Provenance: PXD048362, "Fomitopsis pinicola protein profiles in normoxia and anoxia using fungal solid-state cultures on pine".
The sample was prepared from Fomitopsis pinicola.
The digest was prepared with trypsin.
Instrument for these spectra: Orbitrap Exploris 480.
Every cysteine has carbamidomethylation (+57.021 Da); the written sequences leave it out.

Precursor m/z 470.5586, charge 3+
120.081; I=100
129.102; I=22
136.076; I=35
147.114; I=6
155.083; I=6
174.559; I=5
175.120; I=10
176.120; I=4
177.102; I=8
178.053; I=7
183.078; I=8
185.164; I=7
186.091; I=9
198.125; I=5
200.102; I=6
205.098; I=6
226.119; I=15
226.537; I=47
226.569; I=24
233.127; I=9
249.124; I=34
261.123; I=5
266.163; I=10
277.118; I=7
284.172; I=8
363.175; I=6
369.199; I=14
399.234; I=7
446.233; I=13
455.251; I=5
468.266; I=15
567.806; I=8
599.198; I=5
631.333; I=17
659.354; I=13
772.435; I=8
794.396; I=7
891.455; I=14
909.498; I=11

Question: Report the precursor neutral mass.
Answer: It comes to 1408.654 Da, via (m/z − 1.00728) × 3.

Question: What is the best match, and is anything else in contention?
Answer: AQGFDPYYVGHR [99%]

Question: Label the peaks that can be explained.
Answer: 120.081 immonium F, 136.076 immonium Y, 175.120 y1, 177.102 internal GF-CO, 183.078 b2-NH3, 200.102 b2, 205.098 internal GF, 233.127 internal PY-CO, 261.123 internal PY, 369.199 y3, 446.233 y7++, 468.266 y4, 631.333 y5, 794.396 y6, 891.455 y7

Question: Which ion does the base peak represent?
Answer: Ion: immonium F. m/z: 120.081. Corresponds to the immonium ion of phenylalanine.

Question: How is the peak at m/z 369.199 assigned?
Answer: The ion y3 gives the peak at m/z 369.199; it corresponds to the last 3 residues (GHR), charge 1+.